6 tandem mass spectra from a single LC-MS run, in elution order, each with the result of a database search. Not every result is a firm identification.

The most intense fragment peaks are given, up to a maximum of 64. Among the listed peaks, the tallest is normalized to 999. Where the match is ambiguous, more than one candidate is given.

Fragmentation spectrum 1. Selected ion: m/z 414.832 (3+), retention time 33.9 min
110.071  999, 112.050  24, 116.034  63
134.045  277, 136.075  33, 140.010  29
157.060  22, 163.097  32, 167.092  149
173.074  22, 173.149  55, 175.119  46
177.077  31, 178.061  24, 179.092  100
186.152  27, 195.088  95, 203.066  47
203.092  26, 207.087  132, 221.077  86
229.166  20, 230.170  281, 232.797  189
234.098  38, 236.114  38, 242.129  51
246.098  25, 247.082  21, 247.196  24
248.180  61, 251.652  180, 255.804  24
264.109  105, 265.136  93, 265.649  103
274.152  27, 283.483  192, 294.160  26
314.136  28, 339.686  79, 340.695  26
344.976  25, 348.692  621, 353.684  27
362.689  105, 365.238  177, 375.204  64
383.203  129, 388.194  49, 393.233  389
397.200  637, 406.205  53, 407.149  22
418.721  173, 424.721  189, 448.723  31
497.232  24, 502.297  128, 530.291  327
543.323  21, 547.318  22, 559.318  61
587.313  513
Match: [+229.1629]-YHGHS[+79.9663]MSD
How sure: highly likely
Lower-ranked matches: [+229.1629]-YHGHSMS[+79.9663]D (less likely)
Precursor neutral mass: 1241.474 Da
Fragment ions, assuming the first: 134.045 (y1+); 221.077 (y2+); 393.233 (b1+); 530.291 (b2+); 265.649 (b2++); 587.313 (b3+); 294.160 (b3++); 362.689 (b4++); 116.034 (y1-H2O+); 203.066 (y2-H2O+); 353.684 (b4-H2O++); 397.200 (b5-H3PO4++); 365.238 (a1+); 502.297 (a2+); 559.318 (a3+); 167.092 (int(HG-CO)); 195.088 (int(HG)); 110.071 (imm(H)); 136.075 (imm(Y)); 230.170 (cleaved tag)

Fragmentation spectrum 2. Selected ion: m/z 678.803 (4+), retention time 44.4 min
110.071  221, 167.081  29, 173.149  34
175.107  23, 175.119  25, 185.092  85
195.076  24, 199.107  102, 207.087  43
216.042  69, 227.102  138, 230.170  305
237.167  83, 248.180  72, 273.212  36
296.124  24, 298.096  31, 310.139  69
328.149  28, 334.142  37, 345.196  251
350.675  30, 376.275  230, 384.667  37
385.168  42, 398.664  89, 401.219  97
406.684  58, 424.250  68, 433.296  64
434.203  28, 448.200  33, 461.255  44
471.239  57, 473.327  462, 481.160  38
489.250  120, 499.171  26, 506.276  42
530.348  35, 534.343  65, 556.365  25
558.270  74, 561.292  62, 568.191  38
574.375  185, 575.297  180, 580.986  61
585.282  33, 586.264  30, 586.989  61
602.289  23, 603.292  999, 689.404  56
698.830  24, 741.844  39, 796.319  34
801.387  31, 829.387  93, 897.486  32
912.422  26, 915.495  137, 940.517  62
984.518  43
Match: [+229.1629]-N[+0.9840]GS[+79.9663]NPETTTSGGC[+57.0215]HSPEDTPK[+229.1629]
How sure: about even
Lower-ranked matches: [+229.1629]-NGSNPETTTSGGC[+57.0215]HS[+79.9663]PEDTPK[+229.1629] with an M+1 precursor (less likely)
Protein match: Golgin subfamily A member 2 (GOLGA2, Q08379)
Precursor neutral mass: 2711.183 Da
Fragment ions, assuming the first: 376.275 (y1+); 473.327 (y2+); 237.167 (y2++); 574.375 (y3+); 689.404 (y4+); 915.495 (y6+); 345.196 (b1+); 556.365 (y3-H2O+); 897.486 (y6-H2O+); 984.518 (y7-H2O+); 561.292 (y8-H2O++); 741.844 (y12-H2O++); 471.239 (b3-H3PO4+); 585.282 (b4-H3PO4+); 912.422 (b7-H3PO4+); 310.139 (int(PET-H2O)); 328.149 (int(PET)); 110.071 (imm(H)); 230.170 (cleaved tag)

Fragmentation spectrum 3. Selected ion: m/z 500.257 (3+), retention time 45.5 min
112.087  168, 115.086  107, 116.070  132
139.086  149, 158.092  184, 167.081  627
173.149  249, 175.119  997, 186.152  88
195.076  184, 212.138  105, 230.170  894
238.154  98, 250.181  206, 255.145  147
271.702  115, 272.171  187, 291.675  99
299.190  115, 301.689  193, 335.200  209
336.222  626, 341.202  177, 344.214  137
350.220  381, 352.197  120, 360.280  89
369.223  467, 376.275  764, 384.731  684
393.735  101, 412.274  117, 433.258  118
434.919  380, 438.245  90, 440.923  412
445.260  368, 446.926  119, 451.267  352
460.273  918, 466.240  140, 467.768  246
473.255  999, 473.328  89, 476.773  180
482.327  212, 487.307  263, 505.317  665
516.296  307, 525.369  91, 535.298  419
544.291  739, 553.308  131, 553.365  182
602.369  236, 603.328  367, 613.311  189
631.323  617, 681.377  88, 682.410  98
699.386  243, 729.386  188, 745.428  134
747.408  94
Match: [+229.1629]-GGEASVS[+79.9663]PEK[+229.1629]
How sure: almost certain
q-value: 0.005
Protein match: Treacle protein (TCOF1, Q13428)
Precursor neutral mass: 1497.749 Da
Fragment ions: 376.275 (y1+); 505.317 (y2+); 602.369 (y3+); 301.689 (y3++); 344.214 (b2+); 473.255 (b3+); 544.291 (b4+); 631.323 (b5+); 487.307 (y2-H2O+); 613.311 (b5-H2O+); 445.260 (a3+); 516.296 (a4+); 603.328 (a5+); 230.170 (cleaved tag)

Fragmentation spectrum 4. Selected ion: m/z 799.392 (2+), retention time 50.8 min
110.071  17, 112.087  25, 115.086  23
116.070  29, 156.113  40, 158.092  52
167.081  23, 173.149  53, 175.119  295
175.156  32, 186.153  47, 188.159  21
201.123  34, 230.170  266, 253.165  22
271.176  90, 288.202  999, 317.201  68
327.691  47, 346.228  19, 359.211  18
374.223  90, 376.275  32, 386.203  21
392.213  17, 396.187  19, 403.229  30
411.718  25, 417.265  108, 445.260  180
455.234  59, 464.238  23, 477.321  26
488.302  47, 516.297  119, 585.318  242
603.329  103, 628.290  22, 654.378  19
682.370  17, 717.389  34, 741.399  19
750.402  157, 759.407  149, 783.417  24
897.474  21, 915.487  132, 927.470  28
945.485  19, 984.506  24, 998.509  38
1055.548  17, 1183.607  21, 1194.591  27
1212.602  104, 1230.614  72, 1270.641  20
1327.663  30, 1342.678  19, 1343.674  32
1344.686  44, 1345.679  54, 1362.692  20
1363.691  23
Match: [+229.1629]-SGAAS[+79.9663]PTGSAVDIR
How sure: highly likely
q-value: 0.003
Protein match: Neuroblast differentiation-associated protein AHNAK (AHNAK, Q09666)
Precursor neutral mass: 1596.769 Da
Fragment ions: 175.119 (y1+); 288.202 (y2+); 403.229 (y3+); 717.389 (y7+); 915.487 (y9+); 317.201 (b1+); 374.223 (b2+); 445.260 (b3+); 516.297 (b4+); 158.092 (y1-NH3+); 271.176 (y2-NH3+); 386.203 (y3-NH3+); 897.474 (y9-H2O+); 984.506 (y10-H3PO4+); 1055.548 (y11-H3PO4+); 1183.607 (y13-H3PO4+); 585.318 (b5-H3PO4+); 682.370 (b6-H3PO4+); 783.417 (b7-H3PO4+); 927.470 (b9-H3PO4+); 998.509 (b10-H3PO4+); 1212.602 (b12-H3PO4+); 346.228 (a2+); 417.265 (a3+); 488.302 (a4+); 750.402 (precursor-H3PO4++); 112.087 (imm(R-NH3)); 230.170 (cleaved tag)

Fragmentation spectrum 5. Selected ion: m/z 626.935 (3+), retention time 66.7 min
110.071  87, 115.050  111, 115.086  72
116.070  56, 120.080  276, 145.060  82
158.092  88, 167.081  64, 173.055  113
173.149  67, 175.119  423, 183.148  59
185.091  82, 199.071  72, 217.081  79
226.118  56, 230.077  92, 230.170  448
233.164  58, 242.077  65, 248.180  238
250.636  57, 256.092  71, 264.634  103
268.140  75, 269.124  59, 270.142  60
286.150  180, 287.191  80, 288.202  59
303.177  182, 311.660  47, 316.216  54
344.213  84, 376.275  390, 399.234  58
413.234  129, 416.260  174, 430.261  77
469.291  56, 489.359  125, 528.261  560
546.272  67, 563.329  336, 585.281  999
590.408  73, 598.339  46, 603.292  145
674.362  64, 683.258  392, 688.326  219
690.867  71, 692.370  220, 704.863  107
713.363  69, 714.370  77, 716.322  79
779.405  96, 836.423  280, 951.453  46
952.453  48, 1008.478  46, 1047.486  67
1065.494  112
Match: [+229.1629]-GGS[+79.9663]DGMGGDGSEFLQR
How sure: almost certain
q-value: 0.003
Protein match: Protein HEXIM1 (HEXIM1, O94992)
Precursor neutral mass: 1877.783 Da
Fragment ions: 175.119 (y1+); 303.177 (y2+); 416.260 (y3+); 563.329 (y4+); 692.370 (y5+); 779.405 (y6+); 836.423 (y7+); 951.453 (y8+); 1008.478 (y9+); 1065.494 (y10+); 287.191 (b1+); 344.213 (b2+); 683.258 (b5+); 158.092 (y1-NH3+); 286.150 (y2-NH3+); 399.234 (y3-NH3+); 674.362 (y5-H2O+); 1047.486 (y10-H2O+); 413.234 (b3-H3PO4+); 528.261 (b4-H3PO4+); 585.281 (b5-H3PO4+); 716.322 (b6-H3PO4+); 316.216 (a2+); 115.050 (int(GG)); 145.060 (int(GS)); 173.055 (int(DG)); 199.071 (int(SE-H2O)); 217.081 (int(SE)); 230.077 (int(GGD)); 120.080 (imm(F)); 230.170 (cleaved tag); 952.453 (y8+ M+1)

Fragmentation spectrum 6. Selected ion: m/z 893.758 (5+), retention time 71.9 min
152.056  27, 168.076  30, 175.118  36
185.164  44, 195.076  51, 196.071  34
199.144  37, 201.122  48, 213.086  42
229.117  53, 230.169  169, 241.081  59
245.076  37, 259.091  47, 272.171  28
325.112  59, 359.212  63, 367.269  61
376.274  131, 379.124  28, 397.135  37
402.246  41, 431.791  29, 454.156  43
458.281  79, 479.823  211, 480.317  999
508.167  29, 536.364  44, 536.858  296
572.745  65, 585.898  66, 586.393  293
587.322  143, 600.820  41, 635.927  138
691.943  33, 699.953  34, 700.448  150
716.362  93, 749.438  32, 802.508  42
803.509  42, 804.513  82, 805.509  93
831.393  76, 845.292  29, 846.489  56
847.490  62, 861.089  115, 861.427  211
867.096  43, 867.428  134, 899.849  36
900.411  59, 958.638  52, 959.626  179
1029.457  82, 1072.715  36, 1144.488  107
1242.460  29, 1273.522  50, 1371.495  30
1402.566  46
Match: [+229.1629]-EVEEDS[+79.9663]EDEEM[+15.9949]S[+79.9663]EDEEDDS[+79.9663]S[+79.9663]GEEVVIPQK[+229.1629]K[+229.1629]
How sure: almost certain
Protein match: Nucleolin (NCL, P19338)
Precursor neutral mass: 4463.754 Da
Fragment ions: 376.274 (y1+); 367.269 (y2++); 958.638 (y4+); 479.823 (y4++); 536.364 (y5++); 585.898 (y6++); 699.953 (y8++); 359.212 (b1+); 458.281 (b2+); 587.322 (b3+); 716.362 (b4+); 831.393 (b5+); 1242.460 (b8+); 1371.495 (b9+); 900.411 (b6-H3PO4+); 1029.457 (b7-H3PO4+); 1144.488 (b8-H3PO4+); 1273.522 (b9-H3PO4+); 1402.566 (b10-H3PO4+); 230.169 (cleaved tag)

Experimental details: The sample under study is from Homo sapiens. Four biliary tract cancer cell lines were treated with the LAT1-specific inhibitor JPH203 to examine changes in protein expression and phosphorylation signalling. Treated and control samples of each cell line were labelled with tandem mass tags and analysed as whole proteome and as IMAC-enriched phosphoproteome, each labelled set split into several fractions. Enzyme: trypsin. Recorded on Q Exactive.